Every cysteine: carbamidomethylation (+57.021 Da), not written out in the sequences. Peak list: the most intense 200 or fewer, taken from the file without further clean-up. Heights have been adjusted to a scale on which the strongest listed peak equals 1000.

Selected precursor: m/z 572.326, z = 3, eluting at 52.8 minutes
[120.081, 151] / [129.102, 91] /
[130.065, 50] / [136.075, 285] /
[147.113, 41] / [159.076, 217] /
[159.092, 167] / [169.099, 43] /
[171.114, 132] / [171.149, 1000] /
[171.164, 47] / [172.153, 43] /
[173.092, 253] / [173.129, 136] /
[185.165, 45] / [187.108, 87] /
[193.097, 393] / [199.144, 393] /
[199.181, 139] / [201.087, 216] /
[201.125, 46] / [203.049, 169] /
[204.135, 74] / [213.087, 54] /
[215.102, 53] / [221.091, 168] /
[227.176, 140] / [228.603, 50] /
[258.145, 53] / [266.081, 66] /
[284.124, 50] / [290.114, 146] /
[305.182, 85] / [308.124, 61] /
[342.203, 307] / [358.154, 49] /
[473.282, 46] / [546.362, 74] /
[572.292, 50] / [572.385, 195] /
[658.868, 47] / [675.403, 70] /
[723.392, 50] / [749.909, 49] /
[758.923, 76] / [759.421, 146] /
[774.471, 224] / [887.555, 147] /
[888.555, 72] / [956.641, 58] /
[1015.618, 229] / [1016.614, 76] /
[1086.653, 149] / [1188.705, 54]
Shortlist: {"VVAEETAGAIVEKLTGK": "almost certain"}
PTMs: none; Molecular formula: C75H131N19O26; Theoretical neutral mass: 1713.9513 Da; Matched intensity: 59%; Backbone bonds with an ion: 12 of 16; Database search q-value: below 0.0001; Residues whose order the peaks leave open: E5-T6, G8-A9, K13-L14
Annotation:
- 171.149: a2
- 199.144: b2
- 342.203: internal-IVE
- 173.092: internal-TA
- 1015.618: y10
- 774.471: y7
- 159.076: internal-TG
- 201.087: internal-AE
- 1086.653: y11
- 887.555: y8
- 171.114: internal-VA
- 129.102: y1-H2O
- 187.108: y2-NH3
- 305.182: y3
- 758.923: y15++
- 1016.614: y10 13C
- 204.135: y2
- 546.362: y5
- 888.555: y8 13C
- 675.403: y6
- 258.145: internal-EK
- 723.392: y14++
- 749.909: y15-H2O++
- 658.868: y13++
- 201.125: y4-NH3++
- 172.153: a2 13C
- 147.113: y1

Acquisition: Sample organism: Caulobacter vibrioides. Experimental condition: strain: NA1000 derivative; material: cells; extract: anti-FLAG co-immunoprecipitation after formaldehyde crosslinking. Digestion was done with trypsin. Spectra were acquired by HCD fragmentation; the instrument was Q Exactive Plus.